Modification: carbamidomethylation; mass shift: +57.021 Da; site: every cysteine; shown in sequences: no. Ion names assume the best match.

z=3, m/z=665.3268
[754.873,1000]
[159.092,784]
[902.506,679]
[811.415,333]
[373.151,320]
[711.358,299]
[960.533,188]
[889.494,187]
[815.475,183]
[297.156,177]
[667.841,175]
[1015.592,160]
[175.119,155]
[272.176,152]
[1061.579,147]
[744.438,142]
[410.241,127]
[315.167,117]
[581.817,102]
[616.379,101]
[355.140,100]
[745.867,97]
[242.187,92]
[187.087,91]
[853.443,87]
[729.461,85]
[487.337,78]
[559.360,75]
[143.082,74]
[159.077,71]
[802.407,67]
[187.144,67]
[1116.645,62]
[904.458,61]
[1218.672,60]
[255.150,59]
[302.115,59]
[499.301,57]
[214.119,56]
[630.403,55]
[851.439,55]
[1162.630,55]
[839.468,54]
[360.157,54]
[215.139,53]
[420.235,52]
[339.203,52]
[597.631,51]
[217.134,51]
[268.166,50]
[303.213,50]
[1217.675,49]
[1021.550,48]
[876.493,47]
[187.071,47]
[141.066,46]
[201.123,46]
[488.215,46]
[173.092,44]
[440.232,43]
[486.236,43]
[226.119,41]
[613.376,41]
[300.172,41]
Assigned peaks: 175.12 y1, 303.21 y2, 487.34 y4, 616.38 y5, 729.46 y6, 889.49 y7, 960.53 y8, 1061.58 y9, 1162.63 y10, 581.82 y10(2+), 667.84 y12(2+), 711.36 y13(2+), 754.87 y14(2+), 811.42 y15(2+), 904.46 y16(2+), 187.07 b2, 373.15 b3, 486.24 b4, 745.87 y14-H2O(2+), 802.41 y15-H2O(2+), 355.14 b3-H2O, 159.08 a2, 173.09 int. TA, 201.12 int. LS, 242.19 int. LK, 272.18 int. WL-CO, 300.17 int. WL, 302.12 int. DW, 159.09 imm. W
Leading candidate: ADWLSSGDTTACLEALKR (confidence 0.99)
Modified residues: only the fixed ones
Chemical formula: C84H136N24O30S
Monoisotopic mass: 1992.9575 Da
Precursor mass error: +0.5 ppm
Order not fixed by the main ion series: A1-D2, G7-D8, A15-L16
Further peaks fit a co-eluting peptide: AAATISANASAIIR, charge 2, m/z 665.38; its peaks: 143.08 b2, 214.12 b3, 315.17 b4, 559.36 y5, 744.44 y7, 815.48 y8, 902.51 y9, 1015.59 y10, 1116.65 y11

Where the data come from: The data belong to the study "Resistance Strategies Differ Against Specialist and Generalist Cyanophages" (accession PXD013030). Sample conditions: organism: Synechococcus; treatment: cyanophage infection. The proteins had been digested by trypsin. These are HCD spectra acquired on Q Exactive.